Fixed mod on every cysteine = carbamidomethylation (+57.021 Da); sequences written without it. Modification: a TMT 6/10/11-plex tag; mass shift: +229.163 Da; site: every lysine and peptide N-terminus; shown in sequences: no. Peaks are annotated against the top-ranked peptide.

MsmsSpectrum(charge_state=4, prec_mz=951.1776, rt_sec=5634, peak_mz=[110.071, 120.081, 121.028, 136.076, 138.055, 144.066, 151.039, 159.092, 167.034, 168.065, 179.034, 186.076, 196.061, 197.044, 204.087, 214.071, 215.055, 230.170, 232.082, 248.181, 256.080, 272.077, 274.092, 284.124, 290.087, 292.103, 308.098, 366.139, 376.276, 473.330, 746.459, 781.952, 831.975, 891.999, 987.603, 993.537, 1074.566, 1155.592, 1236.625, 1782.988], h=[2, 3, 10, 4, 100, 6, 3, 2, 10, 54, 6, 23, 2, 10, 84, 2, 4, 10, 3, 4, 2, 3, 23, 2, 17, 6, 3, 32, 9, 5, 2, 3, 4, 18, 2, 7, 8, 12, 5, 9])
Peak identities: y1 +K = 376.276, y4 +IQE = 746.459, HexNAc fragment oxonium = 138.055, HexNAc fragment oxonium = 144.066, HexNAc-2H2O oxonium = 168.065, HexNAc-H2O oxonium = 186.076, HexNAc oxonium = 204.087, NeuAc-H2O oxonium = 274.092, NeuGc-H2O oxonium = 290.087, NeuAc oxonium = 292.103, NeuGc oxonium = 308.098, HexHexNAc oxonium = 366.139, Y1++ = 891.999, Y2++ = 993.537, Y3++ = 1074.566, Y4++ = 1155.592, Y5++ = 1236.625, Y1 = 1782.988, immonium F = 120.081, whole tag = 230.170
Potential peptides: {"FN(+2220.77)LTEIQEK isolated at M+1": "probable"}
Modifications: an N-glycan of composition HexNAc4Hex5NeuAc1NeuGc1 on N2
Elemental formula: C150[13C]8H256N20[15N]2O83
Theoretical neutral mass: 3799.6697 Da
Matched intensity: 84%
Bonds covered: 2 of 8
Precursor neutral mass: 3800.681 Da (M+1 peak)

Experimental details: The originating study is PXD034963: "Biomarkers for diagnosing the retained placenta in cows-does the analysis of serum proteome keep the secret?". The sample was taken from Bos taurus. Recorded for this sample: material: serum; time: 12-24 h after calving; mixed groups: retained placenta and physiologic puerperium samples plus pooled internal standard. Proteolysis was carried out with trypsin. Spectra were acquired on Q Exactive.